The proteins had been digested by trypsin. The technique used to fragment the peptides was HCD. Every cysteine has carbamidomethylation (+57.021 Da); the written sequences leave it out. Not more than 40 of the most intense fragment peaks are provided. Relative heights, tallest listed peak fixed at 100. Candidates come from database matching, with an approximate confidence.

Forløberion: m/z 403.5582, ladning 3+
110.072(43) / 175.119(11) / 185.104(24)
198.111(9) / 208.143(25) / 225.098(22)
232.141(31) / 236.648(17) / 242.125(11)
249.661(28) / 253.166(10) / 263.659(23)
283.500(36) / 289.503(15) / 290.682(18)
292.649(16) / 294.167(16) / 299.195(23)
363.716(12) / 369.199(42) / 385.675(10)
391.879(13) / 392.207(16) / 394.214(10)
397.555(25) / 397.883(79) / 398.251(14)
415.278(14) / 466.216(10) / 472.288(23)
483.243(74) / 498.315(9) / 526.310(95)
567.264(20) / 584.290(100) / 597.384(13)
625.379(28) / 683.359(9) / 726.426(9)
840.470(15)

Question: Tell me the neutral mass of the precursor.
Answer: Result 1207.653 Da; calc: (m/z − 1.00728) × 3.

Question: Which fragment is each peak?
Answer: 175.119: y1, 232.141: y2, 369.199: y3, 185.104: y3++, 483.243: y4, 242.125: y4++, 584.290: y5, 292.649: y5++, 683.359: y6, 398.251: b3, 526.310: b4, 263.659: b4++, 625.379: b5, 726.426: b6, 363.716: b6++, 840.470: b7, 466.216: y4-NH3, 567.264: y5-NH3, 253.166: b2-NH3, 498.315: a4, 597.384: a5, 397.555: parent-H2O+++, 397.883: parent-NH3+++, 110.072: imm. H

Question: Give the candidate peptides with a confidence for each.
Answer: LRQQVTNHGR
Match confidence: 99%
Alternatives: none close

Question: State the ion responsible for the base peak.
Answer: m/z 584.290 is due to y5, that is, the last 5 residues (TNHGR), charge 1+.